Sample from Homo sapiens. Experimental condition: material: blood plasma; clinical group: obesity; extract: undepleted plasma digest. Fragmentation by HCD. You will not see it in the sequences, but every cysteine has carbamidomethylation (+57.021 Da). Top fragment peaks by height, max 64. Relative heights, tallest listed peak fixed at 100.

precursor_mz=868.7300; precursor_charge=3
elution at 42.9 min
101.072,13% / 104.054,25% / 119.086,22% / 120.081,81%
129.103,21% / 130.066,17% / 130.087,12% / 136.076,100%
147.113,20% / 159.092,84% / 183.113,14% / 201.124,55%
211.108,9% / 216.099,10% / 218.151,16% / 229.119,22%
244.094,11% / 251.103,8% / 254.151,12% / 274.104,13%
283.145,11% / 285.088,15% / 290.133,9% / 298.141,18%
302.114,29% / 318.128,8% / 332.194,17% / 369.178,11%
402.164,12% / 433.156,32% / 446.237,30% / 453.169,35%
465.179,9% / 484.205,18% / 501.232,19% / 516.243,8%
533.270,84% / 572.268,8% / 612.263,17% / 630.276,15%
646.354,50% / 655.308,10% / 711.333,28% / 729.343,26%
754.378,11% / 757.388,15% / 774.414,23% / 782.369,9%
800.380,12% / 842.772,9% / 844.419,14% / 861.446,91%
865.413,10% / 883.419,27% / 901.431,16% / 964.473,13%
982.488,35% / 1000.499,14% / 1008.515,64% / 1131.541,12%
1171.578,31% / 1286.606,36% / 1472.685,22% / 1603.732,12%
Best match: EVSADQVATVMWDYFSQLSNNAK selected as M+1 - 0.90
PTMs: none
Theoretical neutral mass: 2602.2010 Da
Explained intensity: 86%
Backbone bonds with an ion: 18 of 22
Protein match: Apolipoprotein A-IV (APOA4, P06727)
Location: 21-43
Protein's organism: Homo sapiens
Order not fixed by the main ion series: E1-V2, S3-Q6
Peak annotations:
immonium Q 101.07
immonium M 104.05
immonium F 120.08
y1-18 129.10
y1-17 130.09
immonium Y 136.08
y1 147.11
immonium W 159.09
a2 201.12
b2-18 211.11
internal SQ 216.10
y2 218.15
b2 229.12
internal DQ 244.09
internal SAD 274.10
internal MW-28 290.13
b3-18 298.14
internal WD 302.11
internal MW 318.13
y3 332.19
b4-18 369.18
internal SADQ 402.16
internal MWD 433.16
y4 446.24
internal WDY 465.18
b5-18 484.21
y5-17 516.24
y5 533.27
b6-18 612.26
b6 630.28
y6 646.35
b7-18 711.33
b7 729.34
y7-17 757.39
y7 774.41
b8-18 782.37
b8 800.38
y8-17 844.42
y8 861.45
b9-18 883.42
b9 901.43
b10-18 982.49
b10 1000.50
y9 1008.52
b11 1131.54
y10 1171.58
y11 1286.61
y12 1472.69
y13 1603.73